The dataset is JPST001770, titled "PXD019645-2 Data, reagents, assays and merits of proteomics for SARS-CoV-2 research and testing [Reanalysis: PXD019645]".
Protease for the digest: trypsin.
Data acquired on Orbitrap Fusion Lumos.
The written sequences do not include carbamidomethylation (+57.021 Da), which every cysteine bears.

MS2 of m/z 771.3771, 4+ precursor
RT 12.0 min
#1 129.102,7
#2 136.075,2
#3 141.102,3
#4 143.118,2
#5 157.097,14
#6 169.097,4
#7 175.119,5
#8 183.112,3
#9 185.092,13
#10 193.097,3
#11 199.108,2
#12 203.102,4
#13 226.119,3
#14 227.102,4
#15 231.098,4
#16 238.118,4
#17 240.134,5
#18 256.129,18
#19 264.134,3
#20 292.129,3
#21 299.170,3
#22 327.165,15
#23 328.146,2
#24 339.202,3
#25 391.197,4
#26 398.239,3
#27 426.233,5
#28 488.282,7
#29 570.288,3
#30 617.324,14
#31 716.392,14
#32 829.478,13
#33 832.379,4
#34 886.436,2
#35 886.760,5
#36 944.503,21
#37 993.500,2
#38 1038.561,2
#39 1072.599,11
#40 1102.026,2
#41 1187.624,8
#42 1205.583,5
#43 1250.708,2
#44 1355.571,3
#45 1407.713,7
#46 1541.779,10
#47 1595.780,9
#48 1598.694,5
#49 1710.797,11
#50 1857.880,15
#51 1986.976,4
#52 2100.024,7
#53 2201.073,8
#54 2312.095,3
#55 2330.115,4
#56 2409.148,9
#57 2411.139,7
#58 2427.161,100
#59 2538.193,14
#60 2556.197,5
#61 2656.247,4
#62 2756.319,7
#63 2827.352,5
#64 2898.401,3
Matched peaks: y1 = 175.119 | y4 = 488.282 | y5 = 617.324 | y6 = 716.392 | y7 = 829.478 | y8 = 944.503 | y9 = 1072.599 | y10 = 1187.624 | y12 = 1407.713 | y14 = 1595.780 | y16 = 1857.880 | y17++ = 993.500 | y18 = 2100.024 | y19 = 2201.073 | y20 = 2330.115 | y21 = 2427.161 | y22 = 2556.197 | y24 = 2756.319 | y25 = 2827.352 | y26 = 2898.401 | b2 = 185.092 | b3 = 256.129 | b4 = 327.165 | b5 = 426.233 | y20-H2O = 2312.095 | y21-H2O = 2409.148 | y21-NH3++ = 1205.583 | y22-H2O = 2538.193 | b3-H2O = 238.118 | a2 = 157.097 | a4 = 299.170 | a5 = 398.239 | internal-PA-CO = 141.102 | internal-PA = 169.097 | internal-EP-CO = 199.108 | internal-TE-CO = 203.102 | internal-EP = 227.102 | internal-TE = 231.098 | internal-PAA = 240.134 | internal-PAAV = 339.202 | internal-KFD = 391.197 | internal-PETNK = 570.288 | Imm-Y = 136.075
Best hit: SPAAVTEPETNKFDSTGYDKDLVEALER
ID confidence: 99%
Modified residues: none | Elemental formula: C133H208N34O50 | Theoretical neutral mass: 3081.4779 Da | Intensity explained: 82% | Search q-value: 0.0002 | Measured neutral mass: 3081.479 Da | Residues the ladder does not order: S1-P2, F13-D14, S15-T16, G17-Y18, A25-E27